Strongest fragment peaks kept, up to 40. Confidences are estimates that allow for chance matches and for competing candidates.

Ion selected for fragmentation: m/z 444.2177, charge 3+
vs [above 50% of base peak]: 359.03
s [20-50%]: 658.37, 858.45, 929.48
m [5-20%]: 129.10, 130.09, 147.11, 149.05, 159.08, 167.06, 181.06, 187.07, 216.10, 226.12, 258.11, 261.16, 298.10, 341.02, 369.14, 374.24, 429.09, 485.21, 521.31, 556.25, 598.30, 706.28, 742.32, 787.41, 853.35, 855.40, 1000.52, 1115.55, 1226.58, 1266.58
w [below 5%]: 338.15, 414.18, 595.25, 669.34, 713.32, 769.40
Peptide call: SQDAAAEHFLNK
Probability: 0.99
Mods: none
Calculated monoisotopic mass: 1329.6313 Da
Bonds covered: 10 of 11
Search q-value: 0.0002
Source protein: Atlastin-like isoform X1 (LOC113501762, A0A7E5WDP5)
Neutral mass: 1329.631 Da
Identified fragments: 129.10 -> y1-H2O+, 130.09 -> y1-NH3+, 147.11 -> y1+, 159.08 -> int(DA-CO), 187.07 -> int(DA), 216.10 -> b2+, 258.11 -> int(DAA), 261.16 -> y2+, 338.15 -> int(AEH), 374.24 -> y3+, 414.18 -> int(EHF), 485.21 -> int(AEHF), 521.31 -> y4+, 658.37 -> y5+, 769.40 -> y6-H2O+, 787.41 -> y6+, 858.45 -> y7+, 929.48 -> y8+, 1000.52 -> y9+, 1115.55 -> y10+, 1226.58 -> y11-NH3+

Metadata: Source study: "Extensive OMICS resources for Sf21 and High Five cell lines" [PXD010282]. Organisms in this study: Spodoptera frugiperda and Trichoplusia ni. Digestion: trypsin. The software merged each recognised isotope cluster into one peak at charge 1.